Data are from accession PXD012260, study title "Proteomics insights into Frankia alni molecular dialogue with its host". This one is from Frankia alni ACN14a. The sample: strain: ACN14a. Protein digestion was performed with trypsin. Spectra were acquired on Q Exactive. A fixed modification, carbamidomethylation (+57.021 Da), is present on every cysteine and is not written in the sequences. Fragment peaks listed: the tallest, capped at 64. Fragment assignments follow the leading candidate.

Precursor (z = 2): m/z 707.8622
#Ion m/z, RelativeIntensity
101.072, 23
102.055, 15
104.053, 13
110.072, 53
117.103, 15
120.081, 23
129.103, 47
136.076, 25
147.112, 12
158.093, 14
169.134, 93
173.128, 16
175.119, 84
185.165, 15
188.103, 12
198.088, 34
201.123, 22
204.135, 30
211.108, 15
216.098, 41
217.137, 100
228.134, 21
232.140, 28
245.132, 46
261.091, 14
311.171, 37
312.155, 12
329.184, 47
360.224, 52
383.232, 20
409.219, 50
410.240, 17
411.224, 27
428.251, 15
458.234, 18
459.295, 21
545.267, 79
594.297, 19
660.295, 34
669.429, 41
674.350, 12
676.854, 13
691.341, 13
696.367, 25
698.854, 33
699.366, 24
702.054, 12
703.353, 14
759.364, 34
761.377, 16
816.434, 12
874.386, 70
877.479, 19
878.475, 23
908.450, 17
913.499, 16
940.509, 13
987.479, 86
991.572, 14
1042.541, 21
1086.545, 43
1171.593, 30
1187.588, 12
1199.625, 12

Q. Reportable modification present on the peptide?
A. None to report.

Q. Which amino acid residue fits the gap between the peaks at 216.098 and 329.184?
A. Measured gap 113.086 versus residue mass 113.084: a match to leucine or isoleucine (L/I).

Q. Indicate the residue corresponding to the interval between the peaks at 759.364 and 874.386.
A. The spacing of 115.022 matches aspartate (D), whose residue mass is 115.027.

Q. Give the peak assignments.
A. 101.072 a1, 102.055 imm(E), 158.093 y1-NH3, 173.128 internal SL-CO, 175.119 y1, 188.103 a2, 198.088 b2-H2O, 201.123 internal SL, 216.098 b2, 232.140 y2, 311.171 b3-H2O, 312.155 b3-NH3, 329.184 b3, 410.240 b4-H2O, 411.224 b4-NH3, 428.251 b4, 458.234 y4, 545.267 y5, 660.295 y6, 698.854 parent-H2O(2+), 759.364 y7, 874.386 y8, 987.479 y9, 1086.545 y10, 1199.625 y11

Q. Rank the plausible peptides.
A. QSLVLDVDSPEGR 0.99
Probable second peptide in the scan: LMEEDEPLVGVGK, 2+, precursor 708.36. Ions: 147.112 y1, 204.135 y2, 245.132 b2, 360.224 y4, 459.295 y5, 669.429 y7, 913.499 y9, 1042.541 y10